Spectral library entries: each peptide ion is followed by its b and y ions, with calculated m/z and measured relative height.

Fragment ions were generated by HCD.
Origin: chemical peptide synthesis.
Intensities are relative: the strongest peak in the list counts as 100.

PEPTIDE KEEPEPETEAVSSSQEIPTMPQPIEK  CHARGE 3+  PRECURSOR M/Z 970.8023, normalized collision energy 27
486.292 12 = y4 / 520.776 21 = y9 2+ / 577.318 8 = y10 2+ / 613.283 12 = b5 / 711.404 29 = y6 /
814.868 4 = b15 2+ / 842.444 8 = y7 / 879.389 33 = b16 2+ / 935.931 12 = b17 2+ / 943.492 8 = y8 /
1040.544 100 = y9 / 1140.505 8 = b10 / 1153.629 8 = y10 / 1239.574 17 = b11 / 1282.671 4 = y11 /
1870.855 4 = b17

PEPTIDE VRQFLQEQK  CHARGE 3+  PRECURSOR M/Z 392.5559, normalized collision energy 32
147.113 18 = y1 / 192.621 3 = b3 2+ / 256.177 20 = b2 / 266.156 2 = b4 2+ / 275.171 16 = y2 /
384.235 57 = b3 / 531.304 100 = b4 / 538.796 3 = y8 2+ / 644.388 17 = b5 / 772.446 2 = b6

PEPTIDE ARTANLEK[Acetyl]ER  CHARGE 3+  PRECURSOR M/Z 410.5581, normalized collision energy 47
175.119 100 = y1 / 228.146 36 = b2 / 304.162 27 = y2 / 329.193 27 = b3 / 400.230 27 = b4 /
474.267 53 = y3 / 514.273 76 = b5 / 603.310 19 = y4

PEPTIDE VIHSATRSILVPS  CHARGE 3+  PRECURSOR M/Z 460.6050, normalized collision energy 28
203.103 100 = y2 / 213.160 4 = b2 / 350.219 10 = b3 / 426.738 13 = b8 2+ / 437.251 2 = b4 /
483.280 66 = b9 2+ / 539.822 87 = b10 2+ / 589.356 22 = b11 2+ / 852.469 2 = b8 / 965.553 9 = b9 /
1078.637 14 = b10

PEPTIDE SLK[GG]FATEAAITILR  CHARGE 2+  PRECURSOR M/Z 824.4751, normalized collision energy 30
175.119 6 = y1 / 201.123 3 = b2 / 288.203 5 = y2 / 401.287 4 = y3 / 443.261 64 = b3 /
502.335 14 = y4 / 590.330 21 = b4 / 615.419 8 = y5 / 661.367 11 = b5 / 686.456 13 = y6 /
724.417 36 = y12 2+ / 757.493 27 = y7 / 762.414 5 = b6 / 780.959 4 = y13 2+ / 886.536 25 = y8 /
891.457 3 = b7 / 987.583 58 = y9 / 1033.531 3 = b9 / 1058.620 84 = y10 / 1146.615 3 = b10 /
1205.689 100 = y11 / 1447.827 6 = y12

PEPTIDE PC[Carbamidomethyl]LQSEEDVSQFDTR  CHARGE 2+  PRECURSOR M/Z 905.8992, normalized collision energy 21
258.091 50 = b2 / 276.167 100 = y2 / 499.233 50 = b4 / 753.353 100 = y6

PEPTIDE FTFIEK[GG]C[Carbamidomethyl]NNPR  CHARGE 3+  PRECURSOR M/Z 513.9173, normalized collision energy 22
175.119 2 = y1 / 249.123 25 = b2 / 272.172 10 = y2 / 386.215 5 = y3 / 396.192 3 = b3 /
451.717 7 = y6 2+ / 500.258 6 = y4 / 516.238 13 = y7 2+ / 572.780 20 = y8 2+ / 638.318 5 = b5 /
646.314 100 = y9 2+ / 660.288 7 = y5 / 696.838 30 = y10 2+ / 902.426 5 = y6 / 1031.469 5 = y7

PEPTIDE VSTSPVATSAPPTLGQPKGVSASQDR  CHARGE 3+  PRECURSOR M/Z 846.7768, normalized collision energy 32
175.119 8 = y1 / 187.108 7 = b2 / 288.155 1 = b3 / 375.187 2 = b4 / 410.201 1 = y8 2+ /
472.240 2 = b5 / 505.237 2 = y4 / 522.775 4 = y10 2+ / 576.274 1 = y5 / 615.315 2 = y12 2+ /
663.306 5 = y6 / 671.857 2 = y13 2+ / 722.381 4 = y14 2+ / 770.908 8 = y15 2+ / 819.434 100 = y16 2+ /
854.952 11 = y17 2+ / 898.469 10 = y18 2+ / 947.490 1 = y9 / 948.992 12 = y19 2+ / 984.511 13 = y20 2+ /
1034.045 2 = y21 2+ / 1044.543 18 = y10 / 1082.572 5 = y22 2+ / 1172.602 2 = y11 / 1229.623 8 = y12 /
1342.707 2 = y13 / 1443.755 1 = y14 / 1540.808 5 = y15 / 1637.861 9 = y16